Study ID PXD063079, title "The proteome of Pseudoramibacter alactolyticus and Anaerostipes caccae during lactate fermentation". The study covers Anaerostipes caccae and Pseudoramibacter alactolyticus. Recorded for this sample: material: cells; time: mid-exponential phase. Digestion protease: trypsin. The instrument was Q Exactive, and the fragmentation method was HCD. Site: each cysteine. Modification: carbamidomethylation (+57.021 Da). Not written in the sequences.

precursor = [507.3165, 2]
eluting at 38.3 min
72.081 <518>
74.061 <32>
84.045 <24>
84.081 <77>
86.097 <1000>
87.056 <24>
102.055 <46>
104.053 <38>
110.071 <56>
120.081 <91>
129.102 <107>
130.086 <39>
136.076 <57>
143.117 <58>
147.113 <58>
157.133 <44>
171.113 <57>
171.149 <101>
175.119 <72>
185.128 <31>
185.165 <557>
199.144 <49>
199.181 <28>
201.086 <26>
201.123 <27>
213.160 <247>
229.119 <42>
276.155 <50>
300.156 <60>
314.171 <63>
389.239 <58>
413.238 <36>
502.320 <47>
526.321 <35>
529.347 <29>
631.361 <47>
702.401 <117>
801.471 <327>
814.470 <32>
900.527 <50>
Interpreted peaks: 86.097 = immonium L/I, 185.165 = a2, 72.081 = immonium V, 801.471 = y7, 213.160 = b2, 702.401 = y6, 129.102 = y1-H2O, 171.149 = internal VV-CO, 84.081 = immonium K-NH3, 314.171 = internal AEL, 300.156 = internal VAE, 147.113 = y1, 143.117 = internal VA-CO, 389.239 = y3, 171.113 = internal VA, 276.155 = y2, 199.144 = internal VV, 631.361 = y5, 502.320 = y4, 102.055 = immonium E, 130.086 = y1-NH3, 413.238 = internal VAEL, 201.086 = internal AE, 84.045 = immonium E-H2O
Potential peptides: {"IVVAELLEK": "99%"}
Elemental formula: C47H84N10O14 | Monoisotopic mass: 1012.6168 Da | Precursor mass error: +1.6 ppm | Precursor neutral mass: 1012.618 Da